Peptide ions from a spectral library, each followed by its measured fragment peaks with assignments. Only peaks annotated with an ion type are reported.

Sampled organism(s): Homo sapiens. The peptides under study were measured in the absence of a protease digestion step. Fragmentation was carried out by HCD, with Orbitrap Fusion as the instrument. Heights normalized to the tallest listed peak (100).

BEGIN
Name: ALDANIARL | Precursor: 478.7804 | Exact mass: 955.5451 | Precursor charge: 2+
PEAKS
86.10; 65% <immonium L/I>
87.06; 7% <immonium N>
157.13; 67% <a2>
159.08; 6% <int(DA-CO)>
185.13; 31% <b2>
186.09; 4% <int(AN)>
187.07; 5% <int(DA)>
201.12; 6% <int(LD-CO)>
229.12; 4% <int(LD)>
271.18; 4% <y2-NH3>
288.20; 6% <y2>
299.17; 3% <int(ANI)>
300.16; 16% <b3>
301.11; 8% <int(DAN)>
359.24; 21% <y3>
371.19; 4% <b4>
378.21; 7% <y7-NH3++>
413.23; 7% <b8++>
443.26; 3% <y8++>
468.21; 3% <b5-NH3>
469.77; 3% <prec-H2O++>
472.32; 11% <y4>
485.24; 4% <b5>
581.29; 3% <b6-NH3>
586.37; 23% <y5>
598.32; 4% <b6>
657.40; 30% <y6>
755.40; 9% <y7-NH3>
772.43; 100% <y7>
END
ID confidence: 0.99

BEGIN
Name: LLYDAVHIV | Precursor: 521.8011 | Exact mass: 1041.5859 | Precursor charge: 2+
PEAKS
86.10; 100% <immonium L/I>
110.07; 30% <immonium H>
118.09; 10% <y1>
136.08; 18% <immonium Y>
199.18; 53% <a2>
223.16; 10% <int(HI-CO)>
227.18; 34% <b2>
231.17; 7% <y2>
251.15; 9% <int(HI)>
279.10; 6% <int(YD)>
308.17; 5% <int(AVH)>
350.14; 8% <int(YDA)>
368.23; 13% <y3>
423.20; 7% <int(DAVH)>
538.34; 6% <y5>
653.36; 14% <y6>
816.43; 69% <y7>
929.51; 7% <y8>
END
ID confidence: 0.99

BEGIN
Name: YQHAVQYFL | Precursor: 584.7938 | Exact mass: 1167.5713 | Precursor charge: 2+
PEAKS
84.04; 6% <immonium Q-NH3>
86.10; 16% <immonium L/I>
101.07; 7% <immonium Q>
110.07; 15% <immonium H>
120.08; 100% <immonium F>
132.10; 15% <y1>
136.08; 51% <immonium Y>
209.10; 15% <int(HA)>
279.17; 37% <y2>
283.14; 12% <int(YF-CO)>
292.13; 4% <b2>
308.17; 6% <int(HAV)>
311.14; 6% <int(YF)>
337.16; 4% <int(QHA)>
411.18; 5% <b3-H2O>
429.19; 24% <b3>
436.23; 8% <int(QHAV)>
442.23; 7% <y3>
445.71; 12% <b7++>
500.23; 20% <b4>
510.73; 7% <b8-NH3++>
519.25; 62% <b8++>
570.29; 5% <y4>
571.30; 7% <a5>
575.79; 6% <prec-H2O++>
599.29; 26% <b5>
727.35; 42% <b6>
862.42; 7% <a7>
873.39; 5% <b7-NH3>
890.41; 59% <b7>
1037.48; 13% <b8>
END
ID confidence: 0.99

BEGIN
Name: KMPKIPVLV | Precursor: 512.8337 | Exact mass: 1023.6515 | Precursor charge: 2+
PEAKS
84.08; 63% <immonium K-NH3>
86.10; 100% <immonium L/I>
118.09; 27% <y1>
231.17; 19% <y2>
260.14; 11% <b2>
310.21; 12% <int(IPV)>
339.24; 15% <int(PKI)>
427.29; 20% <y4>
454.29; 12% <b8++>
470.28; 8% <int(MPKI)>
535.36; 10% <int(PKIPV)>
648.44; 11% <int(PKIPVL)>
765.52; 37% <y7>
794.50; 13% <b7>
896.56; 9% <y8>
END
ID confidence: 0.98

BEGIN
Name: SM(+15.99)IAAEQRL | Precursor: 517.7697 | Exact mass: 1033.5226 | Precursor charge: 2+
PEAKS
86.10; 100% <immonium L/I>
132.10; 19% <y1>
235.07; 34% <b2>
348.16; 12% <b3>
416.26; 11% <y3>
443.71; 12% <b8-NH3++>
485.77; 7% <prec-CH4SO++>
508.77; 10% <prec-H2O++>
509.26; 22% <prec-NH3++>
616.34; 24% <y5>
687.38; 44% <y6>
800.46; 42% <y7>
END
ID confidence: 0.99